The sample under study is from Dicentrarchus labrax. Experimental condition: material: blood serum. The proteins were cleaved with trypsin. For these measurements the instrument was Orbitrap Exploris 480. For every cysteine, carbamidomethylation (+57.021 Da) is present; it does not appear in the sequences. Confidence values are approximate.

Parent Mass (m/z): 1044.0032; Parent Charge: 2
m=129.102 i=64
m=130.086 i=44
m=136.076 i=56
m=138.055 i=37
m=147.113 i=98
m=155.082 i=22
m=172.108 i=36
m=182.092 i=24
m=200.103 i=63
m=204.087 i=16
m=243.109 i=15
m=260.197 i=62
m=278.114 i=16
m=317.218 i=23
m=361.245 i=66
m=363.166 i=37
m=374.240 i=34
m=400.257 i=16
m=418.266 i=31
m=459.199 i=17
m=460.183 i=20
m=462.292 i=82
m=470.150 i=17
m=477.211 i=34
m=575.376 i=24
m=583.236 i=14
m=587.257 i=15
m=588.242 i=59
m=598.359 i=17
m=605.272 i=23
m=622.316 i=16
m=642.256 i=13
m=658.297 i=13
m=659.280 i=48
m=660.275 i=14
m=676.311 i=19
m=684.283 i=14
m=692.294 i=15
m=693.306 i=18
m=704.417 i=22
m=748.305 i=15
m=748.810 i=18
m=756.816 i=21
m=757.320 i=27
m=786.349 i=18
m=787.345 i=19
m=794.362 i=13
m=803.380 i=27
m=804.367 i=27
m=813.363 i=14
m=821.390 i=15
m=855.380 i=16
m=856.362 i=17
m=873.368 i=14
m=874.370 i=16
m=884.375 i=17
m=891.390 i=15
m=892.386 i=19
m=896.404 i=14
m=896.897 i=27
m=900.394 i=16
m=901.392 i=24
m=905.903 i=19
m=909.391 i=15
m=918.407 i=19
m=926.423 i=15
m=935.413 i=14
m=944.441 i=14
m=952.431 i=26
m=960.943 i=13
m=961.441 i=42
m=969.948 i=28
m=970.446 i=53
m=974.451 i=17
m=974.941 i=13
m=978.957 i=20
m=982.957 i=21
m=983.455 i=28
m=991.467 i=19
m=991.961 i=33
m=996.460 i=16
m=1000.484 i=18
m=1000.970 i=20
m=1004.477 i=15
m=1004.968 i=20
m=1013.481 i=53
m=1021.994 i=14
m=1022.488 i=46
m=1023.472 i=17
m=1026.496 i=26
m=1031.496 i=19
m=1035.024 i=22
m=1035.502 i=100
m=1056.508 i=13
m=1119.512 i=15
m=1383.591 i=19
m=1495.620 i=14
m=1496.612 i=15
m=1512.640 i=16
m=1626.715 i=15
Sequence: QAYNQAQNINTDEITTLK and a sodium ion in place of a proton (+21.982 Da), position not fixed by the fragments (90%)
Species: Dicentrarchus labrax | Observed mass: 2085.992 Da
Fragment annotation: 129.10 (y1-18), 130.09 (y1-17), 136.08 (immonium Y), 147.11 (y1), 172.11 (a2), 182.09 (b2-18), 200.10 (b2), 243.11 (internal-NQ), 260.20 (y2), 278.11 (internal-YN), 361.25 (y3), 363.17 (b3), 459.20 (b4-18), 460.18 (b4-17), 462.29 (y4), 477.21 (b4), 575.38 (y5), 587.26 (b5-18), 588.24 (b5-17), 605.27 (b5), 658.30 (b6-18), 659.28 (b6-17), 676.31 (b6), 704.42 (y6), 786.35 (b7-18), 787.35 (b7-17), 804.37 (b7), 900.39 (b8-18), 901.39 (b8-17), 918.41 (b8), 1013.48 (b9-18), 1031.50 (b9), 1035.50 (prec-17^2), 1056.51 (y9), 1383.59 (b12), 1495.62 (b13-17), 1496.61 (b13-17 isotope), 1512.64 (b13)